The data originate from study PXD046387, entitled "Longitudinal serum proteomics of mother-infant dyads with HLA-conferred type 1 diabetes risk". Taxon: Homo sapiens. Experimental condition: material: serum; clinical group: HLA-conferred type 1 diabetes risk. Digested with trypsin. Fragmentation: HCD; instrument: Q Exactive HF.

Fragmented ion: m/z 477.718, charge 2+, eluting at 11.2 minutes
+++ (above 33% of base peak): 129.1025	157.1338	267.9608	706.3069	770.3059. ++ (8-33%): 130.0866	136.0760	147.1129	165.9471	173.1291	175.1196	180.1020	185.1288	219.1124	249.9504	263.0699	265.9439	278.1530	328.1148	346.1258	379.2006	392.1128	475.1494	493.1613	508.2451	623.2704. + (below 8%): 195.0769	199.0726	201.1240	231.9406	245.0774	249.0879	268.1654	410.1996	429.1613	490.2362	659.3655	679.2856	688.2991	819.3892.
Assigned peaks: 147.1129 [y1], 278.1530 [y2], 379.2006 [y3], 508.2451 [y4], 623.2704 [y5], 770.3059 [y6], 185.1288 [b2], 129.1025 [y1-H2O], 130.0866 [y1-NH3], 490.2362 [y4-H2O], 706.3069 [y6-CH4SO], 819.3892 [y7-CH4SO], 268.1654 [b3-CH4SO], 157.1338 [a2], 245.0774 [internal DE], 263.0699 [internal M[Oxidation]D], 328.1148 [internal DET-H2O], 346.1258 [internal DET], 392.1128 [internal M[Oxidation]DE], 493.1613 [internal M[Oxidation]DET]
Best match: ALM[Oxidation]DETMK (confidence 99%)
Modifications: oxidation on M3 | Elemental formula: C38H67N9O15S2 | Explained intensity: 64% | Backbone bonds with an ion: 6 of 7 | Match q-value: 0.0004 | Taxon: Homo sapiens | Order not shown by the fragments: A1-L2